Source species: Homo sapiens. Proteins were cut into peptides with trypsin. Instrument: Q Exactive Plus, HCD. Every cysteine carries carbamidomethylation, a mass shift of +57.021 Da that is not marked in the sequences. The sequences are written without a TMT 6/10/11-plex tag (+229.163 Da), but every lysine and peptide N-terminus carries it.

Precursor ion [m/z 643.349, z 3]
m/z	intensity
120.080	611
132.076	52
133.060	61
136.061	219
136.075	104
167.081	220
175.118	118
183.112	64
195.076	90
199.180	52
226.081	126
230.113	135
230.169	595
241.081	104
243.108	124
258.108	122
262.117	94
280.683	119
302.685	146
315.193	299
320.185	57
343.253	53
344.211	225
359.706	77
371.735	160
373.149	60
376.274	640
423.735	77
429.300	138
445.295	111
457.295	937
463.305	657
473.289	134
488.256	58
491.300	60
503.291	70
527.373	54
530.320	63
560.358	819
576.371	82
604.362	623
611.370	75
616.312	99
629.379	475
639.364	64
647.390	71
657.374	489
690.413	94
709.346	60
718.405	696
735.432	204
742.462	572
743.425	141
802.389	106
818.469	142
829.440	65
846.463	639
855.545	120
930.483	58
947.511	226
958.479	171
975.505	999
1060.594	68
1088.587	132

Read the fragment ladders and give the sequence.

The neutral mass is 1927.025 Da for the 3+ precursor at m/z 643.349.

y ladder, read from the C-terminal end, beginning with water plus a proton (19.018):
y1 376.274: +357.256 = K(+229.16)
y2 463.305: +87.031 = S
y3 560.358: +97.053 = P
Last y ion to whole peptide (MH+): 1367.67 = an unresolved gap

The b series is read from the N-terminus and starts from a proton (1.007):
b1 344.211: +343.204 = N with the terminal +229.16
b2 457.295: +113.084 = L/I
b3 604.362: +147.067 = F
b4 718.405: +114.043 = N
b5 846.463: +128.058 = Q
b6 975.505: +129.042 = E
b7 1088.587: +113.082 = L/I

Between the cleavages of b 1088.587 and y 560.358, by the precursor mass: 280.09 = an unresolved gap

Sequence with mass gaps: NLFNQEL(280.09 Da)PSK. Leu and Ile weigh the same, so both are written L.

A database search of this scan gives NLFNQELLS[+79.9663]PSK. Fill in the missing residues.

The gap of 280.09 is LS[+79.9663], calculated 280.082.
Its calculated mass is 1927.022 Da, and the precursor gives 1927.025.

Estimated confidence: near certain, 99%
Matched peaks: [(120.08, "immonium F"), (230.11, "internal-QE-CO"), (230.17, "intact tag"), (243.11, "internal-NQ"), (258.11, "internal-QE"), (262.12, "internal-FN"), (280.68, "y(3)++"), (315.19, "y(4)-H3PO4++"), (344.21, "b(1)+"), (371.74, "y(5)-H3PO4++"), (376.27, "y(1)+"), (429.30, "a(2)+"), (445.30, "y(2)-H2O+"), (457.30, "b(2)+"), (463.31, "y(2)+"), (560.36, "y(3)+"), (576.37, "a(3)+"), (604.36, "b(3)+"), (629.38, "y(4)-H3PO4+"), (690.41, "a(4)+"), (709.35, "y(4)-H2O+"), (718.41, "b(4)+"), (742.46, "y(5)-H3PO4+"), (818.47, "a(5)+"), (829.44, "b(5)-NH3+"), (846.46, "b(5)+"), (855.55, "y(6)-H3PO4+"), (947.51, "a(6)+"), (958.48, "b(6)-NH3+"), (975.51, "b(6)+"), (1060.59, "a(7)+"), (1088.59, "b(7)+")]